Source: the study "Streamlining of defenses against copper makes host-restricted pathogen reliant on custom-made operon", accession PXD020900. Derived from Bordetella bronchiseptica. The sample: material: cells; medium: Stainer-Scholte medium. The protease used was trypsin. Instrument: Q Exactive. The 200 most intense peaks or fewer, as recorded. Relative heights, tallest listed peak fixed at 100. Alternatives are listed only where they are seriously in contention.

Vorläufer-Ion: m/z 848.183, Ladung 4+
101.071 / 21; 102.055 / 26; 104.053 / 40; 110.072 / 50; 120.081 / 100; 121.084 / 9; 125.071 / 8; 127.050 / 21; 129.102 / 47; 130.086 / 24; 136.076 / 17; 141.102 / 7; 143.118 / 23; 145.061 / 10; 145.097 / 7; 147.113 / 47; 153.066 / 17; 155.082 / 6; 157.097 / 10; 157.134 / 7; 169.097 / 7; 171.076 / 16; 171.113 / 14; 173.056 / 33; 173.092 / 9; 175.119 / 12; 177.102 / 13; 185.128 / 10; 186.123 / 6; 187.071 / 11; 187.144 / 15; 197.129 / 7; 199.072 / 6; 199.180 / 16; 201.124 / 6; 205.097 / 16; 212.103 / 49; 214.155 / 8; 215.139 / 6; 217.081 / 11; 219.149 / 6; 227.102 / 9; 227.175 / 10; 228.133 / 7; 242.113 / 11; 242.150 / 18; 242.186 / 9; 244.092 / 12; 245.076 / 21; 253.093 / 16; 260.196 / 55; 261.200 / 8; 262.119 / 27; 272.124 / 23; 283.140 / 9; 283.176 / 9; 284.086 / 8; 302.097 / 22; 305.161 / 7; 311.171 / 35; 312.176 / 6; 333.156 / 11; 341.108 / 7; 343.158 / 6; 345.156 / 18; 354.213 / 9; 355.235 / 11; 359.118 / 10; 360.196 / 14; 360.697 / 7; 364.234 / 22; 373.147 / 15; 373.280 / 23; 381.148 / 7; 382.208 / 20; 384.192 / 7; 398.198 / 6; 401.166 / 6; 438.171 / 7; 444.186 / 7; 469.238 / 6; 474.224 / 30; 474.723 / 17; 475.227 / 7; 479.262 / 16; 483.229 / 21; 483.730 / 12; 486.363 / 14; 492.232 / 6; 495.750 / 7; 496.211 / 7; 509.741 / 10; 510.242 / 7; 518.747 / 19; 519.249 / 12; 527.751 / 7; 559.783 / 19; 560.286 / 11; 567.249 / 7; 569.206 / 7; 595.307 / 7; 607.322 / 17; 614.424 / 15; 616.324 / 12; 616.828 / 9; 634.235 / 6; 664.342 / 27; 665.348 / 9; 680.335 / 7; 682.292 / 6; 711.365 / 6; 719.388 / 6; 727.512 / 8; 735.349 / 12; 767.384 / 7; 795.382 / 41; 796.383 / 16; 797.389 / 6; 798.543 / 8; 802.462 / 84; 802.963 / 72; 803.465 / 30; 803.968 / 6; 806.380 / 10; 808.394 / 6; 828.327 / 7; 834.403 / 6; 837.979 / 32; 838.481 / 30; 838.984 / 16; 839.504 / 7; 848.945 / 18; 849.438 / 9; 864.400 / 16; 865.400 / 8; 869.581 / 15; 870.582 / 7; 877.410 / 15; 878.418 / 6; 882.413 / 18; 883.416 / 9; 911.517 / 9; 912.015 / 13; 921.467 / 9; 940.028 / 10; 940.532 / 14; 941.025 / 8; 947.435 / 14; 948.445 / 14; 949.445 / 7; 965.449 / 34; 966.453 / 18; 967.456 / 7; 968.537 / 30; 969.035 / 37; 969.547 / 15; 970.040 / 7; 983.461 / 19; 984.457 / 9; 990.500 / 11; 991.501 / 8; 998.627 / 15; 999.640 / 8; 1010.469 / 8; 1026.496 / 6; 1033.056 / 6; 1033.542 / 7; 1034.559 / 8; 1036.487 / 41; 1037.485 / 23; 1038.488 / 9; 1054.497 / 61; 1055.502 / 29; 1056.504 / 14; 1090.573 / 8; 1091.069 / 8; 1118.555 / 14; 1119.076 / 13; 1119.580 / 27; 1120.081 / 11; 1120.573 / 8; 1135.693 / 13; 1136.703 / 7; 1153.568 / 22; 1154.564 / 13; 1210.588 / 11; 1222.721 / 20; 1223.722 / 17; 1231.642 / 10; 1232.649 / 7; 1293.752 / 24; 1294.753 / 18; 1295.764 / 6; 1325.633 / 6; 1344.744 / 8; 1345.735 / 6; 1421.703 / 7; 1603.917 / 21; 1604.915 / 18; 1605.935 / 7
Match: LIHDQGMSTAVGDEGGFAPNVASHEAAIQLILK (almost certain)
Modified residues: none
Calculated mass: 3388.7085 Da
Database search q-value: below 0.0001
Protein match: Enolase (eno, Q7WD75)
Location: 192-224
Order not fixed by the main ion series: P19-V21
Annotation: Q immonium 101.071; E immonium 102.055; M immonium 104.053; H immonium 110.072; F immonium 120.081; F immonium M+1 121.084; y1-H2O 129.102; y1-NH3 130.086; internal AP-CO 141.102; internal AV-CO 143.118; internal GD-CO 145.061; internal TA-CO 145.097; y1 147.113; internal TA-H2O 155.082; internal VG 157.097; internal AI-CO 157.134; internal AP 169.097; internal AV 171.113; internal GD 173.056; internal TA 173.092; internal GF-CO 177.102; internal AI 185.128; internal EG 187.071; y3²⁺ 187.144; a2 199.180; internal GF 205.097; internal PN 212.103; internal IQ-CO 214.155; internal DE-CO 217.081; b2 227.175; internal AVG 228.133; internal IQ 242.150; y2-H2O 242.186; internal DQ 244.092; internal DE 245.076; internal HD 253.093; y2 260.196; y2 M+1 261.200; internal GGF 262.119; internal VGD 272.124; internal APN 283.140; internal GDE-H2O 284.086; internal GDE 302.097; internal PNV 311.171; internal PNV M+1 312.176; internal GGFA 333.156; internal AVGD 343.158; internal IQL 355.235; internal GDEG 359.118; b3 364.234; y3 373.280; internal APNV 382.208; b7²⁺ 398.198; internal VGDE 401.166; internal HDQG 438.171; internal PNVAS 469.238; b4 479.262; b9-H2O²⁺ 483.229; b9-H2O²⁺ M+1 483.730; y4 486.363; b9²⁺ 492.232; b10-H2O²⁺ 518.747; b10-H2O²⁺ M+1 519.249; b10²⁺ 527.751; b5 607.322; y5 614.424; b6 664.342; b6 M+1 665.348; y6 727.512; a7 767.384; b7 795.382; b7 M+1 796.383; b7 M+2 797.389; y7 798.543; y15²⁺ 802.462; y15²⁺ M+1 802.963; y15²⁺ M+2 803.465; y15²⁺ M+3 803.968; y16²⁺ 837.979; y16²⁺ M+1 838.481; y16²⁺ M+2 838.984; b8-H2O 864.400; b8-H2O M+1 865.400; y8 869.581; y8 M+1 870.582; b8 882.413; b8 M+1 883.416; y17²⁺ 911.517; y17²⁺ M+1 912.015; y18²⁺ 940.028; y18²⁺ M+1 940.532; b9-H2O 965.449; b9-H2O M+1 966.453; b9-H2O M+2 967.456; y19²⁺ 968.537; y19²⁺ M+1 969.035; b9 983.461; b9 M+1 984.457; y9 998.627; y20²⁺ 1033.056; b10-H2O 1036.487; b10-H2O M+1 1037.485; b10-H2O M+2 1038.488; b10 1054.497; b10 M+1 1055.502; b10 M+2 1056.504; y21²⁺ 1090.573; y21²⁺ M+1 1091.069; y22²⁺ 1119.076; y22²⁺ M+1 1119.580; y22²⁺ M+2 1120.081; y22²⁺ M+3 1120.573; y10 1135.693; y10 M+1 1136.703; b11 1153.568; b11 M+1 1154.564; b12 1210.588; y11 1222.721; y11 M+1 1223.722; y12 1293.752; y12 M+1 1294.753; y12 M+2 1295.764; y15 1603.917; y15 M+1 1604.915